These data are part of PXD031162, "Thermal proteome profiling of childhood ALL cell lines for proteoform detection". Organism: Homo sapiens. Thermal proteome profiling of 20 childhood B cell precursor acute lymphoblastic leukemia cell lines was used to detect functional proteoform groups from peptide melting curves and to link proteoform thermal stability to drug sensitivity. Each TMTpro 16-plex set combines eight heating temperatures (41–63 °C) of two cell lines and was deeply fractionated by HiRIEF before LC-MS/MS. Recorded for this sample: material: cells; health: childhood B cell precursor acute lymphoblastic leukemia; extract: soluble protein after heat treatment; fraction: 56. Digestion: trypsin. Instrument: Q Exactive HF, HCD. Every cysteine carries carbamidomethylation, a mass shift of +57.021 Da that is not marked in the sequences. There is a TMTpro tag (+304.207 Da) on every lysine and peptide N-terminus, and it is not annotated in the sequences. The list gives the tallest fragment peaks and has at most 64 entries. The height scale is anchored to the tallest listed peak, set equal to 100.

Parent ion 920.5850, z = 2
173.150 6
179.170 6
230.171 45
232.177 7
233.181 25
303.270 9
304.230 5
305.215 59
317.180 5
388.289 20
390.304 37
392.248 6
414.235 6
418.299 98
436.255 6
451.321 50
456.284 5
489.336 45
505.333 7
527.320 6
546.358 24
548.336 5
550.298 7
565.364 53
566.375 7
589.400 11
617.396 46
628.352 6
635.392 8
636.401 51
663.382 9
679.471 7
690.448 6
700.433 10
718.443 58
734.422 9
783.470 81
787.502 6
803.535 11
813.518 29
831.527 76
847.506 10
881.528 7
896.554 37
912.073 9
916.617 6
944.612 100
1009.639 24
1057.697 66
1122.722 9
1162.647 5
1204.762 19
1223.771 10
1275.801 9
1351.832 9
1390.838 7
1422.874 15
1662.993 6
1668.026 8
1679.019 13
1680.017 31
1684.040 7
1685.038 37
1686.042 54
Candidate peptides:
1) LAGATLLIFANK (99%)
Mods: only the fixed ones | Formula: C74[13C]14H148N16[15N]4O21 | Error: +4.1 ppm | Cleavages seen: 11 of 11 | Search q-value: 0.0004 | Protein match: ADP-ribosylation factor-like protein 2 (ARL2, P36404) | Protein's organism: Homo sapiens
Interpreted peaks:
944.612 b7
418.299 b1
783.470 y4
831.527 b6
1057.697 b8
305.215 whole tag
718.443 b5
565.364 y2
636.401 y3
451.321 y1
617.396 b4
489.336 b2
390.304 a1
896.554 y5
813.518 b6-H2O
546.358 b3
1009.639 y6
1204.762 b9
1422.874 y11
589.400 a4
803.535 a6
700.433 b5-H2O
1223.771 y8
912.073 parent-NH3++
1351.832 y10
1275.801 b10
1122.722 y7
690.448 a5
916.617 a7
548.336 y2-NH3